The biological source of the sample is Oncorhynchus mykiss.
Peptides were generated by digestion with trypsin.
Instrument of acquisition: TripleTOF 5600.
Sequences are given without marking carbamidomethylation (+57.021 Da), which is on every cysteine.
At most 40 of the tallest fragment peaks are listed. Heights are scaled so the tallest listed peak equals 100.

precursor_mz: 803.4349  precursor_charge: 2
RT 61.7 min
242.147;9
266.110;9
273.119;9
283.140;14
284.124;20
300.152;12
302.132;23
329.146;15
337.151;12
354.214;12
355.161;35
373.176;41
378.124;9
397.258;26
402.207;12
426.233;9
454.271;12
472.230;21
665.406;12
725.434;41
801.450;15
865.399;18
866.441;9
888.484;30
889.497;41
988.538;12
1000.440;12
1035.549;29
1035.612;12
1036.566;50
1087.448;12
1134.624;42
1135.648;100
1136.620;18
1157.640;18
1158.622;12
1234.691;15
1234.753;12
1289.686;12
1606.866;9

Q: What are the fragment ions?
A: 397.26: y3, 454.27: y4, 725.43: y7, 888.48: y8, 1035.55: y9, 1134.62: y10, 302.13: b3, 373.18: b4, 472.23: b5, 354.21: y7-H2O^2+, 284.12: b3-H2O, 355.16: b4-H2O

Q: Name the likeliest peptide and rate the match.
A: EATAVVFYGTLGHIK
Est. probability: 0.99

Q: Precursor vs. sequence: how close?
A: Since the calculated m/z is 803.4354, the error works out to -0.6 ppm.

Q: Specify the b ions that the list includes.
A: b3, b4 and b5.

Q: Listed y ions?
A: y3, y4, y7, y8, y9 and y10.

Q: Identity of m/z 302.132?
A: At m/z 302.132: b3, corresponding to the first 3 residues (EAT), charge 1+.